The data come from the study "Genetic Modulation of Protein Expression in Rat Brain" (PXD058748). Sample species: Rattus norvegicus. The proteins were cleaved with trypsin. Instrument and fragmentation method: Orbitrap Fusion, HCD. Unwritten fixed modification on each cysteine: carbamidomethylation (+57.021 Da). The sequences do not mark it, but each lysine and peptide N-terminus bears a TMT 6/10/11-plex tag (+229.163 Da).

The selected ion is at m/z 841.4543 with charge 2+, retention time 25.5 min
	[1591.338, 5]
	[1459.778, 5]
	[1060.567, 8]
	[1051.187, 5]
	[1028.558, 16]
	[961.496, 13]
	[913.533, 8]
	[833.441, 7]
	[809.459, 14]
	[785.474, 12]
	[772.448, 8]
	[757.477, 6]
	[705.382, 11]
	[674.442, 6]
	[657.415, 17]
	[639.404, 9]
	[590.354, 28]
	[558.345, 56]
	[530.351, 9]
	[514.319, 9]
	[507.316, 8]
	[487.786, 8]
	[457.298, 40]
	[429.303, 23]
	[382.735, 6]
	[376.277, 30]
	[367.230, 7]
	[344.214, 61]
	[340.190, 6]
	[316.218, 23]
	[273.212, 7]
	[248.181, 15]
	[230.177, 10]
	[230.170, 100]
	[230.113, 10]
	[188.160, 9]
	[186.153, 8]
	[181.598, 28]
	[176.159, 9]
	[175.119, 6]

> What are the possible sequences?
1. NLTVQQDM(ox)MK - very likely

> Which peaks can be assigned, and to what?
m/z 230.170: tag ion
m/z 316.218: a1
m/z 344.214: b1
m/z 376.277: y1
m/z 429.303: a2
m/z 457.298: b2
m/z 507.316: y2
m/z 530.351: a3
m/z 558.345: b3
m/z 590.354: y3-CH4SO
m/z 639.404: b4-H2O
m/z 657.415: b4
m/z 705.382: y4-CH4SO
m/z 757.477: a5
m/z 785.474: b5
m/z 809.459: parent-CH4SO++
m/z 833.441: y5-CH4SO
m/z 913.533: b6
m/z 961.496: y6-CH4SO
m/z 1028.558: b7
m/z 1060.567: y7-CH4SO

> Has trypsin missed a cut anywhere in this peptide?
Missed sites: 0.

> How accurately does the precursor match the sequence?
Referenced to the computed m/z of 841.4545, the error is -0.2 ppm.

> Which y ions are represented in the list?
y1 and y2.